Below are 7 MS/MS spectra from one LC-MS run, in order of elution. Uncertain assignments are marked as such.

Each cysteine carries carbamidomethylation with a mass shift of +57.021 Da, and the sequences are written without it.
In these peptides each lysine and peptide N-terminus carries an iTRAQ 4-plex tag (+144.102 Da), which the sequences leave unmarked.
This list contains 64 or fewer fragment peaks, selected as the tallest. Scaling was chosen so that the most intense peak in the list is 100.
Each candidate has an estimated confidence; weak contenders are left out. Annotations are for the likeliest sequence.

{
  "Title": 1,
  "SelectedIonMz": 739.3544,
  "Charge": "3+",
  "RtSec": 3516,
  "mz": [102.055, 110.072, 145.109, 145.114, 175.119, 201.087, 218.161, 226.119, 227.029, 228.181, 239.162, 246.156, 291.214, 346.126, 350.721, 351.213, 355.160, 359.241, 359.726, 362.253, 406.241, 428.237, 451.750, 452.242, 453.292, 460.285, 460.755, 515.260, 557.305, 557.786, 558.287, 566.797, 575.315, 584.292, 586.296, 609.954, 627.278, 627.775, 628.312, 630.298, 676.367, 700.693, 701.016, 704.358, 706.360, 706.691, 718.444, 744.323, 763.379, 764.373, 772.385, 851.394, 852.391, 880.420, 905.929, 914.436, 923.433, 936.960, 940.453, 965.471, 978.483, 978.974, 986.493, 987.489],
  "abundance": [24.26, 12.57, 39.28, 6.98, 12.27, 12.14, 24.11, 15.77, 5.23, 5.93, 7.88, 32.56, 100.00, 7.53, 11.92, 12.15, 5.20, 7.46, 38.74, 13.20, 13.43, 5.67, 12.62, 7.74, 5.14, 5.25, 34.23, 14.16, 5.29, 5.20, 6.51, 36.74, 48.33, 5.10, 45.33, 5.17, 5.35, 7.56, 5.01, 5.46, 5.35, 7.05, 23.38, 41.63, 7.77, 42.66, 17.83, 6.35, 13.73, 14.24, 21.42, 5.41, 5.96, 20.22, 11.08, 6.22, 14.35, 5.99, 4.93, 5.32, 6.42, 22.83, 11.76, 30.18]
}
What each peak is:
mz,ion
291.214,y1
406.241,y2
718.444,y4
359.726,y4^2+
460.755,y6^2+
566.797,y8^2+
246.156,b1
359.241,b2
460.285,b3
575.315,b4
704.358,b5
350.721,y4-H2O^2+
351.213,y4-NH3^2+
451.750,y6-H2O^2+
452.242,y6-NH3^2+
557.786,y8-H2O^2+
772.385,y12-H3PO4^2+
880.420,y14-H3PO4^2+
936.960,y15-H3PO4^2+
557.305,b4-H2O
986.493,b8-H3PO4
914.436,b15-H3PO4^2+
218.161,a1
676.367,a5
706.691,precursor-H3PO4^3+
346.126,int. TDE
428.237,int. DRR
102.055,imm E
145.109,intact tag
558.287,y8-H2O^2+ isotope
Top candidate: TLTDEVNS[Phospho]PDSDRRDK
Assignment confidence: fairly confident
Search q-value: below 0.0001
Source protein: SWI/SNF complex subunit SMARCC2 (Smarcc2, Q6PDG5)
Observed mass: 2215.041 Da
Stretches of unproven order: V6-S8, P9-D10, S11-D12

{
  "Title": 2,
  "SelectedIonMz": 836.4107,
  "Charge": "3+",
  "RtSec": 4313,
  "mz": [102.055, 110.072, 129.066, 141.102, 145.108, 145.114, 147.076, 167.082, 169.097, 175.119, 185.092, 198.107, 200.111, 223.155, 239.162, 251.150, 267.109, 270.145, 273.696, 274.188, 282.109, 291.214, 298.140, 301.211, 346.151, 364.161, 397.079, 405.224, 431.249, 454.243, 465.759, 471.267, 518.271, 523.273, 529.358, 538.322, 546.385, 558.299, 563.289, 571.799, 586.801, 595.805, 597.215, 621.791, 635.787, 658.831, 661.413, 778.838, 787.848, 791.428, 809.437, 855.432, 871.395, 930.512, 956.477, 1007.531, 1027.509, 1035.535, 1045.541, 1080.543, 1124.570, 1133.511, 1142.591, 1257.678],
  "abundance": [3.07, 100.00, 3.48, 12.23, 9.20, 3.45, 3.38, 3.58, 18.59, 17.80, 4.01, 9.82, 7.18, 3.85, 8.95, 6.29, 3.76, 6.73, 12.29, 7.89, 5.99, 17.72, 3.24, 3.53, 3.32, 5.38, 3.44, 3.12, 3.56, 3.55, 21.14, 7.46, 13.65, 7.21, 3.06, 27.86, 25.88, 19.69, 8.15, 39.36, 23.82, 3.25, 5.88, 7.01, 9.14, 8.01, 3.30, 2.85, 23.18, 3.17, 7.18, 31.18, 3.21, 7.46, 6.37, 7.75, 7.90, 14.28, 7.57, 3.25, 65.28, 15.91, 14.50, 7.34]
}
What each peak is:
mz,ion
175.119,y1
471.267,y4
558.299,y5
855.432,y8
956.477,y9
1027.509,y10
1124.570,y11
301.211,b1
1133.511,b9
635.787,b10^2+
454.243,y4-NH3
538.322,b4-H3PO4
809.437,b7-H3PO4
405.224,b7-H3PO4^2+
1035.535,b9-H3PO4
518.271,b9-H3PO4^2+
586.801,b10-H3PO4^2+
141.102,int. PA-CO
167.082,int. PS-H2O
169.097,int. PA
185.092,int. PS
223.155,int. HL-CO
251.150,int. HL
267.109,int. EH
270.145,int. PAT
298.140,int. PAE
346.151,int. PEH-H2O
364.161,int. PEH
102.055,imm E
110.072,imm H
145.108,intact tag
Top candidate: RPAS[Phospho]PSSPEHLPATPAESPAQR
Assignment confidence: leaning
Next best: RPASPSS[Phospho]PEHLPATPAESPAQR, doubtful; RPASPS[Phospho]SPEHLPATPAESPAQR, doubtful
Source protein: Sin3 histone deacetylase corepressor complex component SDS3 (Suds3, Q8BR65)
Observed mass: 2506.210 Da

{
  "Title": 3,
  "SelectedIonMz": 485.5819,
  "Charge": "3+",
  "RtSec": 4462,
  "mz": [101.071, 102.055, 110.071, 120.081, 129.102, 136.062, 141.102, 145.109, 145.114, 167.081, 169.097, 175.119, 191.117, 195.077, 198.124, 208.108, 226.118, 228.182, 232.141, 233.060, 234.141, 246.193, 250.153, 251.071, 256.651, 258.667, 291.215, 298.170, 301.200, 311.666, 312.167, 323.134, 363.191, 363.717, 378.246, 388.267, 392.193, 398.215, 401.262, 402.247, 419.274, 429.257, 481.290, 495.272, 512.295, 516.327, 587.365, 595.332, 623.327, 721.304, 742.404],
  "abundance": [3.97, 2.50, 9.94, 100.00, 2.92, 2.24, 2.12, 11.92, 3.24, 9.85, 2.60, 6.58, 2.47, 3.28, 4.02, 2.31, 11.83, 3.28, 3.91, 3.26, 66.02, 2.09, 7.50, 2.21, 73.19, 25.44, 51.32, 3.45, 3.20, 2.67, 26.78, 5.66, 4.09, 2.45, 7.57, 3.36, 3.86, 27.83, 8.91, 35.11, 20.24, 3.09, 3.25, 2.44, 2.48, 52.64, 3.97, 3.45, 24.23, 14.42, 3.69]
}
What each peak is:
mz,ion
291.215,y1
419.274,y2
516.327,y3
258.667,y3^2+
587.365,y4
232.141,b1
721.304,b5
401.262,y2-H2O
402.247,y2-NH3
250.153,y3-NH3^2+
398.215,b3-H3PO4
495.272,b4-H3PO4
623.327,b5-H3PO4
301.200,a2
141.102,int. AP-CO
169.097,int. AP
198.124,int. PQ-CO
226.118,int. PQ
101.071,imm Q
120.081,imm F
145.109,intact tag
Top candidate: SPS[Phospho]PQFAPQK
Assignment confidence: confident
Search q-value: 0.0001
Source protein: Protein Shroom2 (Shroom2, A2ALU4)
Observed mass: 1453.724 Da
Stretches of unproven order: P2-Q5

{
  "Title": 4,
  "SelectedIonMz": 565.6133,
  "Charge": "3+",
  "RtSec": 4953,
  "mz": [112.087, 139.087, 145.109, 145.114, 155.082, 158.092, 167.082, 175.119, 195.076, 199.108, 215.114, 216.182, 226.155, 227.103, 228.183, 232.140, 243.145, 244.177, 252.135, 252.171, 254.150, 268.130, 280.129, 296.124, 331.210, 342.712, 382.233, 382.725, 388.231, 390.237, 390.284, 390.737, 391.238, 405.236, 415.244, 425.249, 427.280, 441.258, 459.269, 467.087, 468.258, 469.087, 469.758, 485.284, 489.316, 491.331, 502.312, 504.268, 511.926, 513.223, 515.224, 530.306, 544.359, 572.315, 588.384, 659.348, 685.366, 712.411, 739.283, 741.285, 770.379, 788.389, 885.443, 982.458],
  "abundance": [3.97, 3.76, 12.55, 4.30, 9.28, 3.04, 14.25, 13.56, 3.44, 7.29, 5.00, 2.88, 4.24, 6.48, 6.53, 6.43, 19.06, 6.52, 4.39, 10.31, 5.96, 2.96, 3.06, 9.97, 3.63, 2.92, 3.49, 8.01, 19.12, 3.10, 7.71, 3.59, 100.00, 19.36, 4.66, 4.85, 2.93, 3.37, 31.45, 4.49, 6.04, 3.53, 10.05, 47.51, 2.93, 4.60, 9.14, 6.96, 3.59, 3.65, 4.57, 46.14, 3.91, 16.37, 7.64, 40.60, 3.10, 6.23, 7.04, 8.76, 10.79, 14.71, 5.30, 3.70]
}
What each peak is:
mz,ion
175.119,y1
232.140,y2
331.210,y3
388.231,y4
485.284,y5
243.145,y5^2+
572.315,y6
659.348,y7
788.389,y8
885.443,y9
244.177,b1
459.269,b3
530.306,b4
158.092,y1-NH3
215.114,y2-NH3
468.258,y5-NH3
770.379,y8-H2O
441.258,b3-H2O
712.411,b6-H3PO4
216.182,a1
502.312,a4
155.082,int. PG
199.108,int. PE-CO
227.103,int. PE
254.150,int. PGV
112.087,imm R-NH3
145.109,intact tag
Top candidate: VTNAIS[Phospho]PESSPGVGR
Assignment confidence: confident
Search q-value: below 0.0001
Source protein: Pericentriolar material 1 protein (Pcm1, Q9R0L6)
Observed mass: 1693.818 Da
Stretches of unproven order: T2-N3, I5-S6

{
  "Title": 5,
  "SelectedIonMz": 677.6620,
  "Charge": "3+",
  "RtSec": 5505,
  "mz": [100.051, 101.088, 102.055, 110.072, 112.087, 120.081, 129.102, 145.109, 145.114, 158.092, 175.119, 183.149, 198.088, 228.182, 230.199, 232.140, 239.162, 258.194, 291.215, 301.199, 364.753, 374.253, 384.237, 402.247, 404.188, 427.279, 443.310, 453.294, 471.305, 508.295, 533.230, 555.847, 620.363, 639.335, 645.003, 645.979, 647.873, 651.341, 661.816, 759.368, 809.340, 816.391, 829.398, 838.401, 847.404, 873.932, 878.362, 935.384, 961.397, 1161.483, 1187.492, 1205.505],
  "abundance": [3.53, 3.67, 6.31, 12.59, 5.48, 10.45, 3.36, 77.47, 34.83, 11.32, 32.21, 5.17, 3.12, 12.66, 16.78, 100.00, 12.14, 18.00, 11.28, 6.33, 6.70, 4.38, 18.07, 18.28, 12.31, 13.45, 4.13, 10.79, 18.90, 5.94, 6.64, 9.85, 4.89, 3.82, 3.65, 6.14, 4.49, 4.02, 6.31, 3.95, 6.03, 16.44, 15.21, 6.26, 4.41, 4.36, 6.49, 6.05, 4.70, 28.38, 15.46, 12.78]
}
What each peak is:
mz,ion
175.119,y1
232.140,y2
404.188,y4
533.230,y5
809.340,y7
258.194,b1
364.753,b4^2+
158.092,y1-NH3
878.362,y8-H3PO4
1205.505,y11-H3PO4
838.401,y14-H3PO4^2+
230.199,a1
645.003,precursor-H3PO4^3+
453.294,int. PTK-H2O
471.305,int. PTK
102.055,imm E
112.087,imm R-NH3
120.081,imm F
145.109,intact tag
Top candidate: LPTKPETS[Phospho]FEEGDGR
Assignment confidence: fairly confident
Next best: LPTKPET[Phospho]SFEEGDGR, doubtful
Source protein: Liprin-beta-1 (Ppfibp1, Q8C8U0)
Observed mass: 2029.964 Da
Stretches of unproven order: P2-K4, P5-S8, F9-E10, G12-D13

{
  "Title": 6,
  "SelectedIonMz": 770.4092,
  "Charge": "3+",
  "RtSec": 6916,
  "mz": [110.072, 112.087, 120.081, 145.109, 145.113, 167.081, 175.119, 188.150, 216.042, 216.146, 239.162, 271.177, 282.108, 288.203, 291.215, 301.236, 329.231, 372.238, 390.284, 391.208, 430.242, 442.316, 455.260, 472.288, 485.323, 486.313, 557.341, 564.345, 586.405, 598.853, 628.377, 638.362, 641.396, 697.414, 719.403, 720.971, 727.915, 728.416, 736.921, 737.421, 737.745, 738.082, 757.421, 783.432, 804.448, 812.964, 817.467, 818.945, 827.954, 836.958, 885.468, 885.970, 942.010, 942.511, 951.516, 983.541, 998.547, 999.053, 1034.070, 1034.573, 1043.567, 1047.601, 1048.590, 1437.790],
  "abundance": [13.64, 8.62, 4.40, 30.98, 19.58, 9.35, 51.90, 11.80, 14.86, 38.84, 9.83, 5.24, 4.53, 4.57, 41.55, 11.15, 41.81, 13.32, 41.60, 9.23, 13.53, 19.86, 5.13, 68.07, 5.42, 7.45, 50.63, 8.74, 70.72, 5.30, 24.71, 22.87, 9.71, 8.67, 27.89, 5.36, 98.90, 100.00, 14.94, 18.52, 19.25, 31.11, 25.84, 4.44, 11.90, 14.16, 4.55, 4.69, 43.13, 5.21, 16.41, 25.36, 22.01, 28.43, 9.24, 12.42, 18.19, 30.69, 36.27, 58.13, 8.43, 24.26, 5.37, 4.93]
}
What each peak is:
mz,ion
175.119,y1
288.203,y2
472.288,y4
216.146,b1
329.231,b2
442.316,b3
557.341,b4
628.377,b5
757.421,b6
271.177,y2-NH3
455.260,y4-NH3
638.362,y6-H3PO4
1047.601,y10-H3PO4
727.915,y14-H3PO4^2+
827.954,y16-H3PO4^2+
885.468,y17-H3PO4^2+
942.010,y18-H3PO4^2+
998.547,y19-H3PO4^2+
188.150,a1
301.236,a2
737.745,precursor-H3PO4^3+
112.087,imm R-NH3
145.109,intact tag
728.416,y14-H3PO4^2+ isotope
738.082,precursor-H3PO4^3+ isotope
885.970,y17-H3PO4^2+ isotope
942.511,y18-H3PO4^2+ isotope
999.053,y19-H3PO4^2+ isotope
Top candidate: AILDAEPGPRPALQPS[Phospho]PSIR
Assignment confidence: confident
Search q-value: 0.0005
Source protein: TBC1 domain family member 10A (Tbc1d10a, P58802)
Observed mass: 2308.206 Da
Stretches of unproven order: P7-S16, P17-S18

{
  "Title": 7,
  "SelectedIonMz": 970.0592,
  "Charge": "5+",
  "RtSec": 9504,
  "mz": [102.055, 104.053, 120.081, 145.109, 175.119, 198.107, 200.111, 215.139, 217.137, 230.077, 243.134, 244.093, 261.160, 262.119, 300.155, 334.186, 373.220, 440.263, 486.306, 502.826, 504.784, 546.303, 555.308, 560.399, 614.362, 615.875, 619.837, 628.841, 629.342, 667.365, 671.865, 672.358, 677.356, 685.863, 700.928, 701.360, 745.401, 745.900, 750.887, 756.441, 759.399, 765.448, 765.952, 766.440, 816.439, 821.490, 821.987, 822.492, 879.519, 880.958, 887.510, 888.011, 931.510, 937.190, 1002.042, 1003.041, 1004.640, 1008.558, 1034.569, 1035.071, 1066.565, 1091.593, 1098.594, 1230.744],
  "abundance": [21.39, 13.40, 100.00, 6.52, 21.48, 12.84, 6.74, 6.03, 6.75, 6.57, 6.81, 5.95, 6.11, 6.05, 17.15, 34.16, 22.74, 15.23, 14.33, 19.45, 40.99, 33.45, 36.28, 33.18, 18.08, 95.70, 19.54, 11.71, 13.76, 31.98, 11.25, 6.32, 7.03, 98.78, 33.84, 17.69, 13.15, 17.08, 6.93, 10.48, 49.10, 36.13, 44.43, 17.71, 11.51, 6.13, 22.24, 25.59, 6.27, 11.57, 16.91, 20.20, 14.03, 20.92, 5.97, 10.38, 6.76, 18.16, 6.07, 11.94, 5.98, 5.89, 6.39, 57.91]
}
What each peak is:
mz,ion
175.119,y1
560.399,y3
1004.640,y6
502.826,y6^2+
1230.744,y8
615.875,y8^2+
700.928,y10^2+
765.448,y11^2+
821.987,y12^2+
887.510,y13^2+
1002.042,y15^2+
1066.565,y16^2+
667.365,b5
334.186,b5^2+
766.440,b6
879.519,b7
440.263,b7^2+
1008.558,b8
504.784,b8^2+
555.308,b9^2+
628.841,b10^2+
685.863,b11^2+
759.399,b12^2+
756.441,y11-H2O^2+
1091.593,b9-H2O
546.303,b9-H2O^2+
619.837,b10-H2O^2+
677.356,b11-NH3^2+
750.887,b12-NH3^2+
215.139,int. LE-CO
230.077,int. ND
243.134,int. LE
244.093,int. EN
261.160,int. FL
262.119,int. FN
300.155,int. IEG
102.055,imm E
104.053,imm M
120.081,imm F
145.109,intact tag
629.342,b10^2+ isotope
765.952,y11^2+ isotope
822.492,y12^2+ isotope
888.011,y13^2+ isotope
Top candidate: RPPGDVLETFNFLENADDS[Phospho]DEEENDMIEGIPEGKDKLR
Assignment confidence: fairly confident
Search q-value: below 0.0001
Source protein: Striatin-3 (Strn3, Q9ERG2)
Observed mass: 4845.260 Da
Stretches of unproven order: R1-D5, L13-E22, N24-D25, G29-I30, P31-E32, G33-D35, K36-L37

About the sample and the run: The sample was prepared from Mus musculus. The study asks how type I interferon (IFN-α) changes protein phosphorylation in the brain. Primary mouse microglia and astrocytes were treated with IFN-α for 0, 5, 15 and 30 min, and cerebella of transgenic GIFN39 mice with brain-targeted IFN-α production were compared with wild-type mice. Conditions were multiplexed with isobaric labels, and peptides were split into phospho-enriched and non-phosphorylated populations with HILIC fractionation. Conditions of this sample: material: primary astrocytes; extract: singly phosphorylated peptides; fraction: 2. Proteins were digested with trypsin. Spectrometer: Q Exactive.